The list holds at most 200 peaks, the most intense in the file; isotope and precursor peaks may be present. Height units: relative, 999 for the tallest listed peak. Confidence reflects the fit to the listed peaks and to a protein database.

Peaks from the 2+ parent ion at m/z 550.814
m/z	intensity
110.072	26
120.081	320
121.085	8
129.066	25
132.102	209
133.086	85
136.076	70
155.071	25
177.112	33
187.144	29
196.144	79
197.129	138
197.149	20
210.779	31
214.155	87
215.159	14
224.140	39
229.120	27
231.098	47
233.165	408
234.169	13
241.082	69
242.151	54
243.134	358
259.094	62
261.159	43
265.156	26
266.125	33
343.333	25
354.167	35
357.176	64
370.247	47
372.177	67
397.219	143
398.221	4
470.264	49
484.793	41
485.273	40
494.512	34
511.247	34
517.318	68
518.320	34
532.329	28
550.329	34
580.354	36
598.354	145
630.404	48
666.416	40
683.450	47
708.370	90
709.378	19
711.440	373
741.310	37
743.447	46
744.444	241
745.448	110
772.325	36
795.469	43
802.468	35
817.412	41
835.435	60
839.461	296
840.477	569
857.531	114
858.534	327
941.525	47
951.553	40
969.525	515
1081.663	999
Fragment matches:
840.48	b_7
969.53	b_8
711.44	b_6
243.13	b_2
744.44	y_6
132.10	y_1
598.35	b_5
745.45	y_6 M+1
372.18	y_3-H2O
357.18	b_3
683.45	a_6
941.53	a_8
485.27	b_4
Proposed peptide: ELNKLLEEI
Estimated confidence: 0.80
Competing matches: LKQDILEEI, 0.10; KLQDLIEEI, 0.05
Measured neutral mass: 1099.613 Da

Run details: In terms of species, the sample is from Homo sapiens. Sample details: material: primary tumor tissue (colon); clinical group: colorectal adenocarcinoma; extract: HLA class I peptides (W6/32 immunoprecipitation). Digestion enzyme: none used. Measurements were performed with Orbitrap Ascend as the instrument.